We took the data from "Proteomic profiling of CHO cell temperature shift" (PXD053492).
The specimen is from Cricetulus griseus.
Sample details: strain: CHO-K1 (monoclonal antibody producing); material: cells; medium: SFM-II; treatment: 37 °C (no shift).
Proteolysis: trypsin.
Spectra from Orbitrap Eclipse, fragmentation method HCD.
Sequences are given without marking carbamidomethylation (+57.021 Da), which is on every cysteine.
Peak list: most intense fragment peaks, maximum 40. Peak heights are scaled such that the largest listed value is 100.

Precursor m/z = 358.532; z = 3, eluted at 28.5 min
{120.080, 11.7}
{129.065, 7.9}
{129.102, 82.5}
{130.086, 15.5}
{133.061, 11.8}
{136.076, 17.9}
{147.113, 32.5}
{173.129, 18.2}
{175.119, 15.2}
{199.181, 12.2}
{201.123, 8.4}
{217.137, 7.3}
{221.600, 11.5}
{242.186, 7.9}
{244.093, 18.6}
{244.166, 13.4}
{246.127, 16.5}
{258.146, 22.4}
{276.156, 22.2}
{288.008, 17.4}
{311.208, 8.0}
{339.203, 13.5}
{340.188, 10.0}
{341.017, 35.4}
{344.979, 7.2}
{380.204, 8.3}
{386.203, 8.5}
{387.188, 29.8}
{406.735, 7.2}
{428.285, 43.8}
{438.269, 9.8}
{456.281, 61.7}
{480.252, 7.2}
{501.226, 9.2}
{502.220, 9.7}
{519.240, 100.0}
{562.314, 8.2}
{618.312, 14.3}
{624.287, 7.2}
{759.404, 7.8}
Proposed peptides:
* KLDVVDQEK: 0.99
Mods: none; Monoisotopic mass: 1072.5764 Da; Matched intensity: 65%; Neutral mass: 1072.574 Da; Residues the ladder does not order: K1-L2, D3-V4, D6-Q7
Ions assigned: 147.11 (y1); 276.16 (y2); 519.24 (y4); 618.31 (y5); 242.19 (b2); 456.28 (b4); 129.10 (y1-H2O); 130.09 (y1-NH3); 258.15 (y2-H2O); 386.20 (y3-H2O); 387.19 (y3-NH3); 501.23 (y4-H2O); 339.20 (b3-H2O); 340.19 (b3-NH3); 438.27 (b4-H2O); 428.29 (a4); 244.09 (internal DQ)